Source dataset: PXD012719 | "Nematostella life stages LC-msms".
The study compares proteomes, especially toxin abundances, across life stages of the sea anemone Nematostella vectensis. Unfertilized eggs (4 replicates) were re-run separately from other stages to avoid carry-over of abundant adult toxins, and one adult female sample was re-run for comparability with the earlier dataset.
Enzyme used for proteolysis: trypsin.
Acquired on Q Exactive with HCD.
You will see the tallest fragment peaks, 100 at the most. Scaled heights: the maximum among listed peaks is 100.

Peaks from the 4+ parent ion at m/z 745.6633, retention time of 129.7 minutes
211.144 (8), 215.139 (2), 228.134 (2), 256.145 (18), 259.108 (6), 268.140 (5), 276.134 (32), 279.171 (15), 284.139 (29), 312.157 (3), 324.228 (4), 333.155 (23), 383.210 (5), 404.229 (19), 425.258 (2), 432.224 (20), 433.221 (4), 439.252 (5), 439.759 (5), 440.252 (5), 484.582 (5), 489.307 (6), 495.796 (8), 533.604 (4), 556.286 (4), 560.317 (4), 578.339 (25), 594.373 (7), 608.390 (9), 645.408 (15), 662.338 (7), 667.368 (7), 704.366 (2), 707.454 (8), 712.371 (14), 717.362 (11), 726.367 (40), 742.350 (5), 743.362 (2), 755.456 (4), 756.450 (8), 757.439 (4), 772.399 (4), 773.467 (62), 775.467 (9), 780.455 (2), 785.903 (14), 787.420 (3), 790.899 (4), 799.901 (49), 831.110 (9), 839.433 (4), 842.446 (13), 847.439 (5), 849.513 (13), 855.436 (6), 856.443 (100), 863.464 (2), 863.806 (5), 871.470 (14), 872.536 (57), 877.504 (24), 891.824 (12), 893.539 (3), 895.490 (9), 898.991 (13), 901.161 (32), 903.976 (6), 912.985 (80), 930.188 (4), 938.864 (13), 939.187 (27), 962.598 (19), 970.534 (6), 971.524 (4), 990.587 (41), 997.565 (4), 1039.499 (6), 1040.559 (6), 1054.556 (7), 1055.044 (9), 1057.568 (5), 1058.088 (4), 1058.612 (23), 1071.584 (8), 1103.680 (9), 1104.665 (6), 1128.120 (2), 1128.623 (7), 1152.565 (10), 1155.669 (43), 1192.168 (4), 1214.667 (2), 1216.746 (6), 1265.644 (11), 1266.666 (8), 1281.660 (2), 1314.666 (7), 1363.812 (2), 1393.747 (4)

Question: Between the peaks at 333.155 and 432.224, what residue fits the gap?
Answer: The difference is 99.069, which corresponds to valine (V), residue mass 99.068.

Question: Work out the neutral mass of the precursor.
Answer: (m/z − 1.00728) × 4 = 2978.624 Da.

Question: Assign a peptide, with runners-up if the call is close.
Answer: {"FQGVKPDVVGEGTHFLIPWVQRPIIF": "99%"}

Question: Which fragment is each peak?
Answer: [(856.44, "b16^2+"), (912.99, "b17^2+"), (773.47, "y6"), (872.54, "y7"), (799.90, "b15^2+"), (1155.67, "y9"), (726.37, "b14^2+"), (901.16, "b24^3+"), (276.13, "b2"), (284.14, "PW internal"), (578.34, "y9^2+"), (333.16, "b3"), (1058.61, "y8"), (432.22, "b4"), (404.23, "a4"), (256.15, "PW-CO internal"), (645.41, "y5"), (279.17, "y2"), (871.47, "b8"), (717.36, "b14-H2O^2+"), (831.11, "b22^3+"), (211.14, "IP internal"), (1314.67, "b13"), (667.37, "PWVQR internal"), (1054.56, "b19^2+"), (970.53, "b9"), (259.11, "b2-NH3"), (489.31, "y4"), (903.98, "b17-H2O^2+"), (440.25, "VKPD internal"), (383.21, "PWV internal"), (484.58, "b14^3+"), (863.81, "b23^3+ M+1"), (847.44, "b16-H2O^2+"), (560.32, "b5"), (533.60, "b15^3+"), (772.40, "b7"), (790.90, "b15-H2O^2+"), (324.23, "LIP internal"), (312.16, "PDV internal"), (228.13, "VQ internal"), (863.46, "b23^3+")]

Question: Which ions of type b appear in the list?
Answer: b2, b3, b4, b5, b7, b8, b9, b13, b14, b15, b16, b17, b19, b22, b23 and b24.

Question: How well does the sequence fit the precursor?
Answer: Calc. m/z 745.6615, error +2.4 ppm.

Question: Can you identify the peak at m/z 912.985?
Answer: The ion b17^2+ accounts for m/z 912.985: the first 17 residues (FQGVKPDVVGEGTHFLI), charge 2+.

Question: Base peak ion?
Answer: That's b16^2+ at m/z 856.443, in other words the first 16 residues (FQGVKPDVVGEGTHFL), charge 2+.